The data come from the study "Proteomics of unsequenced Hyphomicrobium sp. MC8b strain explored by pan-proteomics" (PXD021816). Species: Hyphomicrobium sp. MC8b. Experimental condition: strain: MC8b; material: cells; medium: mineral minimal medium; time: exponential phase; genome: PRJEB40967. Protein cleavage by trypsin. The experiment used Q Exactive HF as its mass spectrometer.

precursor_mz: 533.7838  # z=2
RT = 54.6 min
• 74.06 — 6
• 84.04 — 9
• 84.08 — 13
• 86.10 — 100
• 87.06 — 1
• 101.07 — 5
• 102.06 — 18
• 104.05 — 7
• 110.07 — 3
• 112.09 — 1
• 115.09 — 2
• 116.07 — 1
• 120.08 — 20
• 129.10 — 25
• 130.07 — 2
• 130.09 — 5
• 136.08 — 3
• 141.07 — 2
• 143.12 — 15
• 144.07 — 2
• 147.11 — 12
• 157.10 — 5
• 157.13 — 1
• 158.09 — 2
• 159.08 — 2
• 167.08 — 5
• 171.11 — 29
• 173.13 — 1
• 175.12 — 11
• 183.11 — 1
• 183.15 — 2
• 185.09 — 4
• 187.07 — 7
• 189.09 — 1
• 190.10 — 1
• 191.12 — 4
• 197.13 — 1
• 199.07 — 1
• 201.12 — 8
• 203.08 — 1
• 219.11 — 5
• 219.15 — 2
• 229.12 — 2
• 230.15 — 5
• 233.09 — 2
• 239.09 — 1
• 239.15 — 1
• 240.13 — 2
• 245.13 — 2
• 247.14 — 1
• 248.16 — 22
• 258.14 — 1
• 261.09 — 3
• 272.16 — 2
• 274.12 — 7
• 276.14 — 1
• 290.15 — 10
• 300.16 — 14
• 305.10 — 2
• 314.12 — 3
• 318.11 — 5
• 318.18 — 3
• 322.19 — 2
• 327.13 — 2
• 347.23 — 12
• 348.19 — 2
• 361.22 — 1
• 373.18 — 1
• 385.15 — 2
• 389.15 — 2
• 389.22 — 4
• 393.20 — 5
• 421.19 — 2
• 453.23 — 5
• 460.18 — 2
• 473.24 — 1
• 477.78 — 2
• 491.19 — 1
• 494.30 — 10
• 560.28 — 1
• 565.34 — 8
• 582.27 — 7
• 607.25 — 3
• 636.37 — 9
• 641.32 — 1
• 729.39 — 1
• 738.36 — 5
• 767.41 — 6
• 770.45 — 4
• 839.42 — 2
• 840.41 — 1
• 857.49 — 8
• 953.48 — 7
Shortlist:
1. LGEMAAFVTK: 99%
Modified residues: none
Formula: C48H79N11O14S
Share of listed intensity explained: 76%
Bond coverage: 9 of 9
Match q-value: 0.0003
Protein: Thiol-disulfide isomerase or thioredoxin (SAMN04488557_0050, A0A1I7MTI4)
Observed mass: 1065.553 Da
Order not shown by the fragments: none
Assigned peaks: 74.06 imm T | 84.04 imm E-H2O | 84.08 imm K-NH3 | 86.10 imm L/I | 102.06 imm E | 104.05 imm M | 120.08 imm F | 129.10 y1-H2O | 130.09 y1-NH3 | 143.12 a2 | 147.11 y1 | 159.08 internal GE-CO | 171.11 b2 | 173.13 internal VT-CO | 183.11 internal VT-H2O | 187.07 internal GE | 191.12 internal AF-CO | 201.12 internal VT | 203.08 internal MA | 219.11 internal AF | 219.15 internal FV-CO | 230.15 y2-H2O | 233.09 internal EM-CO | 247.14 internal FV | 248.16 y2 | 261.09 internal EM | 272.16 a3 | 274.12 internal MAA | 290.15 internal AAF | 300.16 b3 | 318.11 internal GEM | 347.23 y3 | 348.19 internal FVT | 389.15 internal GEMA | 389.22 internal AAFV | 421.19 internal MAAF | 494.30 y4 | 565.34 y5 | 636.37 y6 | 767.41 y7 | 953.48 y9